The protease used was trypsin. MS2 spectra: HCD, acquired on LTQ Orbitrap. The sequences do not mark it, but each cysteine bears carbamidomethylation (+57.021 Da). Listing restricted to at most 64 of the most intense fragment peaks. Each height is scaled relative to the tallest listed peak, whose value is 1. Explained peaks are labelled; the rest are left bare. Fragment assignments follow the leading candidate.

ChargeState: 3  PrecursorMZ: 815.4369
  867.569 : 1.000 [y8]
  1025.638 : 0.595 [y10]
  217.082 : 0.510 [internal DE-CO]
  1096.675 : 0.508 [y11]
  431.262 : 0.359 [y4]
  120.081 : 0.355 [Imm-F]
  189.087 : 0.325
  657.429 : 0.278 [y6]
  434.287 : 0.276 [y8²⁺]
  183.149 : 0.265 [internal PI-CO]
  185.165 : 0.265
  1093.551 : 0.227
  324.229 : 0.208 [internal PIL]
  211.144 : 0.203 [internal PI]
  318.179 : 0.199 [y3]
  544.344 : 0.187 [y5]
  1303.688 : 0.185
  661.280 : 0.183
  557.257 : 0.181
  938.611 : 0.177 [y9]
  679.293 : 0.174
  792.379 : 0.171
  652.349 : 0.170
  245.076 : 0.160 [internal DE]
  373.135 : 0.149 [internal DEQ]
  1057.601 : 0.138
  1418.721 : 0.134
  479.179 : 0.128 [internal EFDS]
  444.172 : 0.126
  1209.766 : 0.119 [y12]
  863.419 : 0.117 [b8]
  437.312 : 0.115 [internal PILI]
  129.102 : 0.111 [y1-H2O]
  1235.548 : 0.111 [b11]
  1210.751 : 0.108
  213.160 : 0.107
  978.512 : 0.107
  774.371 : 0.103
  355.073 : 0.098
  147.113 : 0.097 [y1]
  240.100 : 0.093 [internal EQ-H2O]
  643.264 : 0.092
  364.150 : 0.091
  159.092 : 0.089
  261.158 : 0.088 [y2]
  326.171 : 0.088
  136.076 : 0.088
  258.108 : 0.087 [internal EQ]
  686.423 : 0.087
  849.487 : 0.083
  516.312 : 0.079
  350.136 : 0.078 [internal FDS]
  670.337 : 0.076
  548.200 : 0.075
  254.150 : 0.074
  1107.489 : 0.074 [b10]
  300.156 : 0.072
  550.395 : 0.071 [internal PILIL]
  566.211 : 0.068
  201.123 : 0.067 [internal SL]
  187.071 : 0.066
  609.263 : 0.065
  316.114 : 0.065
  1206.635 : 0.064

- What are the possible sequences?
    AEFDSLISDEQLASAPILILGNK: 0.99